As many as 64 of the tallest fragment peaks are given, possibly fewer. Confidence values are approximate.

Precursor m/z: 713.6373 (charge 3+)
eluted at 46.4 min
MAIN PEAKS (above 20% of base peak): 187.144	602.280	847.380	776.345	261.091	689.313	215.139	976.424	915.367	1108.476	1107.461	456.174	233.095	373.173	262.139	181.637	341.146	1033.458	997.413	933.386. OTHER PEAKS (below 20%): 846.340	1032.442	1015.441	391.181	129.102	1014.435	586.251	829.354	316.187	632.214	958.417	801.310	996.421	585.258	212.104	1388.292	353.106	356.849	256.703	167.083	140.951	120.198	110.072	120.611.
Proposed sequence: TLTEGDNDSVMEASSPNEDK [0.99]
Modified residues: none; Elemental formula: C84H135N23O40S; Monoisotopic mass: 2137.8957 Da; Share of listed intensity explained: 80%; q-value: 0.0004; Neutral mass: 2137.890 Da
Fragment matches:
- 262.14: y2 +DK
- 391.18: y3 +E
- 602.28: y5 +PN
- 689.31: y6 +S
- 776.35: y7 +S
- 847.38: y8 +A
- 976.42: y9 +E
- 1107.46: y10 +M
- 215.14: b2 +TL
- 316.19: b3 +T
- 846.34: b8
- 933.39: b9 +S
- 1032.44: b10 +V
- 129.10: y1-H2O
- 373.17: y3-H2O
- 585.26: y5-NH3
- 829.35: y8-H2O
- 958.42: y9-H2O
- 915.37: b9-H2O
- 1014.44: b10-H2O
- 187.14: a2
- 212.10: int PN
- 233.10: int ME-CO
- 261.09: int ME
- 341.15: int PNE
- 456.17: int PNED
- 1015.44: b10-H2O isotope

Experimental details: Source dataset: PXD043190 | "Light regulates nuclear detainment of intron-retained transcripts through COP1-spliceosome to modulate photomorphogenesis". Source organism: Arabidopsis thaliana. Enzyme used for proteolysis: trypsin. Fragmentation was carried out by HCD, with Orbitrap Fusion as the instrument.